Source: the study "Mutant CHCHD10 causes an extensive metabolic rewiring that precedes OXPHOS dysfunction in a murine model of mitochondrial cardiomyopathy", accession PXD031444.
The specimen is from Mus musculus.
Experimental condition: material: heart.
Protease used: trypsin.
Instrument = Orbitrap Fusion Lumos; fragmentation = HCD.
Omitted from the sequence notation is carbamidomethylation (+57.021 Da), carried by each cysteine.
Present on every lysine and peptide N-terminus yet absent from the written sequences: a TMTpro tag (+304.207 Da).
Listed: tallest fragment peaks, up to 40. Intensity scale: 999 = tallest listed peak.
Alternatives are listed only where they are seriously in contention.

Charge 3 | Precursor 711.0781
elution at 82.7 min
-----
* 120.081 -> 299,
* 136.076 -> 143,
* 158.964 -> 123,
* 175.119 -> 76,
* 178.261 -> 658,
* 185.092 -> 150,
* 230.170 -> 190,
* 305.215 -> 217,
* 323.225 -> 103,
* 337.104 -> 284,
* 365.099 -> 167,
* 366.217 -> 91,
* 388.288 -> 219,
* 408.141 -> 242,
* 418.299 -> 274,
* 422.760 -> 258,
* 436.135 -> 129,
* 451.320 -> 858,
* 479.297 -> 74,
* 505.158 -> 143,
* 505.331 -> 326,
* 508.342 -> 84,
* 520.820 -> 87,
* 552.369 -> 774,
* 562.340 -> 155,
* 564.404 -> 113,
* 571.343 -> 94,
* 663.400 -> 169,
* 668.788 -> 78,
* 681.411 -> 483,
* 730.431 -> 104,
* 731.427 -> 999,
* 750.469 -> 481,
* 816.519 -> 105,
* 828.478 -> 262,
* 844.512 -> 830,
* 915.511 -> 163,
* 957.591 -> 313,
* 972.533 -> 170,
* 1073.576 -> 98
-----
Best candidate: LSPELLTTGSFETK
Posterior probability: 99%
Could also be: nothing close
Modifications: only the fixed ones
Chemical formula: C84[13C]14H161N17[15N]4O30
Theoretical neutral mass: 2130.2069 Da
Error: +2.6 ppm
Intensity explained: 61%
Protein: Hexokinase-2 (Hk2, O08528)
Protein positions: 324-337
Species: Mus musculus
Neutral mass: 2130.212 Da
Stretches of unproven order: P3-E4
Assignments:
120.08	F immonium
185.09	int SP
305.22	cleaved tag
418.30	b1
451.32	y1
505.33	b2
552.37	y2
663.40	y3-H2O
681.41	y3
731.43	b4
816.52	a5
828.48	y4
844.51	b5
915.51	y5
957.59	b6
972.53	y6
1073.58	y7